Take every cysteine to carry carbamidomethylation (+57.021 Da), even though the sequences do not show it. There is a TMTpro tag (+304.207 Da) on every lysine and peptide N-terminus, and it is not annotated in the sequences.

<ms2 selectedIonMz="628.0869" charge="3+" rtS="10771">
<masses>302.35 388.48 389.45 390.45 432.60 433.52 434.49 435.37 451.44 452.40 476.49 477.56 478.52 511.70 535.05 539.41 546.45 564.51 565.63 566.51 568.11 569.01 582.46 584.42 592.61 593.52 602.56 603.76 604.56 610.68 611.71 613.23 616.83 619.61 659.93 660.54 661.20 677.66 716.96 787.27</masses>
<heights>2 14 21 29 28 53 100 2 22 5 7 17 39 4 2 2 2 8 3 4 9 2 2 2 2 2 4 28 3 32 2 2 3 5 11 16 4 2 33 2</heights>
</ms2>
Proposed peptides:
1. FIKHIALK (45%)
2. LFPLFVLALLK (10%)
3. none of these (45%)
Neutral mass: 1881.239 Da
Peaks accounted for (top candidate): y1-H2O = 433.52, y1 = 451.44, y2 = 564.51, b4²⁺ = 568.11, b6²⁺ or y6²⁺ = 659.93, b7²⁺ = 716.96

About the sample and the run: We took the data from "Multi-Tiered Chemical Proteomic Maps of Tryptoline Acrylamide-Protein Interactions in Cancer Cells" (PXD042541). The specimen is from Homo sapiens. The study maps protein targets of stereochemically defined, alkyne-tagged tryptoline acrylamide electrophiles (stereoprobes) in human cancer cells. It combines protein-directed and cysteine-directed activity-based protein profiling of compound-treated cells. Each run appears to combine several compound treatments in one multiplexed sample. Conditions of this sample: strain: Ramos; material: cells. The proteins were cleaved with trypsin. Fragmentation type: CID. Fragments were measured at unit resolution, so match them within 0.5 m/z.